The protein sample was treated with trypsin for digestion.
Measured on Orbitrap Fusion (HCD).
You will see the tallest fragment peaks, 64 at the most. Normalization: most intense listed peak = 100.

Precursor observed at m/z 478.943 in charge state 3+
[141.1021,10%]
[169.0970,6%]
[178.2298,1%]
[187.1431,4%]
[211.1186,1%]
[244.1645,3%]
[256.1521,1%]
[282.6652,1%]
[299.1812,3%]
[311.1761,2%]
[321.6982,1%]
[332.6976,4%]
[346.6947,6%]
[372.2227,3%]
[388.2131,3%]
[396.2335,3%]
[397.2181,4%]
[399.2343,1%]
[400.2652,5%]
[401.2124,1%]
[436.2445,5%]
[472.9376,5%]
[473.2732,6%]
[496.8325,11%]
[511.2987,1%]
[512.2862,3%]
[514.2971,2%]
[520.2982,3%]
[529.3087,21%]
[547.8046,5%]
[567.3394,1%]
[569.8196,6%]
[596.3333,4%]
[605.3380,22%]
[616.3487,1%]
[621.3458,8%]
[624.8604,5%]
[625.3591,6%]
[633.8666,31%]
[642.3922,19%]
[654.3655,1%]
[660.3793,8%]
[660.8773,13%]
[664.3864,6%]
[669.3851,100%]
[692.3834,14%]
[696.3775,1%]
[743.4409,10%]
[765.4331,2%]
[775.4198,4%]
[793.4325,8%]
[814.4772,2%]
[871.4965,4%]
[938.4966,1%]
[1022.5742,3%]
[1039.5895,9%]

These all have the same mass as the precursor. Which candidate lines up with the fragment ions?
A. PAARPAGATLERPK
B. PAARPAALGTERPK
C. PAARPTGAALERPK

A

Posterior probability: 0.99
Peaks accounted for:
244.1645 → y2
400.2652 → y3
529.3087 → y4
642.3922 → y5
321.6982 → y5++
743.4409 → y6
372.2227 → y6++
814.4772 → y7
871.4965 → y8
1039.5895 → y10
520.2982 → y10++
399.2343 → y11+++
633.8666 → y12++
669.3851 → y13++
169.0970 → b2
396.2335 → b4
282.6652 → b6++
621.3458 → b7
311.1761 → b7++
692.3834 → b8
346.6947 → b8++
793.4325 → b9
397.2181 → b9++
596.3333 → b12++
511.2987 → y4-H2O
512.2862 → y4-NH3
256.1521 → y4-H2O++
624.8604 → y12-H2O++
660.3793 → y13-H2O++
660.8773 → y13-NH3++
775.4198 → b9-H2O
388.2131 → b9-H2O++
141.1021 → a2
664.3864 → a8
765.4331 → a9
472.9376 → precursor-H2O+++
473.2732 → precursor-NH3+++
299.1812 → internal-AAR
625.3591 → y12-H2O++ 13C